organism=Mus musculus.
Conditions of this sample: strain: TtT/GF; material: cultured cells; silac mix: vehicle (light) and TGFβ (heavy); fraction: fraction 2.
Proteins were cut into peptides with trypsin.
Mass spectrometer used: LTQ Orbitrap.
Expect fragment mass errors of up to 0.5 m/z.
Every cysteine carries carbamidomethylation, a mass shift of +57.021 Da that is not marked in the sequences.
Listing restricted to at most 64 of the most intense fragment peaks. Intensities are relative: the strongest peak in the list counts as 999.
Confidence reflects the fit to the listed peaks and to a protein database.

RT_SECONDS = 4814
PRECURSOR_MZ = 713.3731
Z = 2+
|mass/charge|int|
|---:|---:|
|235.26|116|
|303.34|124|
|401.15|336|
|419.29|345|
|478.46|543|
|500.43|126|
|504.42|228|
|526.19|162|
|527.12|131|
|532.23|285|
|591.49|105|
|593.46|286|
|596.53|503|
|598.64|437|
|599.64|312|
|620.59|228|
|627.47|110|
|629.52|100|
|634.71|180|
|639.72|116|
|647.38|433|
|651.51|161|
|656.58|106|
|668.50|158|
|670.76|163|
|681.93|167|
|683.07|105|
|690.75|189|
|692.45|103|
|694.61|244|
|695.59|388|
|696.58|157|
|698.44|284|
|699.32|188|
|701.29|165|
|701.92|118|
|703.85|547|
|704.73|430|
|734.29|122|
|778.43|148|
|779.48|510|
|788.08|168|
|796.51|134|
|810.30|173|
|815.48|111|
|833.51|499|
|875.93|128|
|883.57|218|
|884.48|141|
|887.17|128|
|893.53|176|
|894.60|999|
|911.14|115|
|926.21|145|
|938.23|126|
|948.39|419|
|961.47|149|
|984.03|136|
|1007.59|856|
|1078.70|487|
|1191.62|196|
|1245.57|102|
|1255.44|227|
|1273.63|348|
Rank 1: SFLALDWDPDLK(+6.02), probability 99%
Modified residues: a heavy SILAC label on K12
Precursor mass error: +2.3 ppm
Intensity explained: 48%
Bonds covered: 8 of 11
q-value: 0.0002
Protein: Ubiquitin carboxyl-terminal hydrolase 15 (Usp15, Q8R5H1)
Residues: 747-758
Organism: Mus musculus
Precursor neutral mass: 1424.732 Da
Residues the ladder does not order: S1-F2, P9-L11
Fragment annotation:
m/z 478.46: y4
m/z 593.46: y5
m/z 779.48: y6
m/z 894.60: y7
m/z 1007.59: y8
m/z 1078.70: y9
m/z 1191.62: y10
m/z 596.53: y10 2+
m/z 235.26: b2
m/z 419.29: b4
m/z 532.23: b5
m/z 647.38: b6
m/z 833.51: b7
m/z 948.39: b8
m/z 1273.63: b11
m/z 401.15: b4-H2O
m/z 629.52: b6-H2O
m/z 815.48: b7-H2O
m/z 504.42: a5 or y8 2+